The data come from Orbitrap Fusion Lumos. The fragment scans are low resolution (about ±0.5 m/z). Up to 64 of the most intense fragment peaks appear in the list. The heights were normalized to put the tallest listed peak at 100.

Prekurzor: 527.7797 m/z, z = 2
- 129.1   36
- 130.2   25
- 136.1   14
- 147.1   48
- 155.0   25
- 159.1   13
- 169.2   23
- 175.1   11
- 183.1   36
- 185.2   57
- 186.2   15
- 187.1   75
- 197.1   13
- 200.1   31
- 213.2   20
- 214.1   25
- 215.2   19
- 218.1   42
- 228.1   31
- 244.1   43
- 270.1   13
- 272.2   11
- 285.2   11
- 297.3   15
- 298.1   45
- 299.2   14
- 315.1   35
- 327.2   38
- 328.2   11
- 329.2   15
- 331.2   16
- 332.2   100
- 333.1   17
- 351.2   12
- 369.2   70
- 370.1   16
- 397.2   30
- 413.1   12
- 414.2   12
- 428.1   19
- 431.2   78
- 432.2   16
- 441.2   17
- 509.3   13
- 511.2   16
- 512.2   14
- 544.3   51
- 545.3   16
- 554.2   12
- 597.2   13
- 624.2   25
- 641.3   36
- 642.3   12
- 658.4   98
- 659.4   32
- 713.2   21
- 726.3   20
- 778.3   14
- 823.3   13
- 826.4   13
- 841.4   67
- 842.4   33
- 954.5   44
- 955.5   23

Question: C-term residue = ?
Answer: Lysine (K).

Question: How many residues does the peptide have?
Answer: 10 residues in total.

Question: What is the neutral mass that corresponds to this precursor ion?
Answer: 1053.545 Da, i.e. (m/z − 1.00728) × 2.

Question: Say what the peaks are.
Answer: 129.1 [y1-H2O], 147.1 [y1], 155.0 [a2], 183.1 [b2], 200.1 [y2-H2O], 218.1 [y2], 270.1 [a3], 298.1 [b3], 332.2 [y3], 369.2 [a4], 397.2 [b4], 431.2 [y4], 432.2 [y4 iso1], 511.2 [b5], 544.3 [y5], 545.3 [y5 iso1], 624.2 [b6], 658.4 [y6], 659.4 [y6 iso1]

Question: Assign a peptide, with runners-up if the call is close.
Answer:
  (-nh3)-QADVNLVNAK	almost certain, 99%

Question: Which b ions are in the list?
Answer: b2, b3, b4, b5 and b6.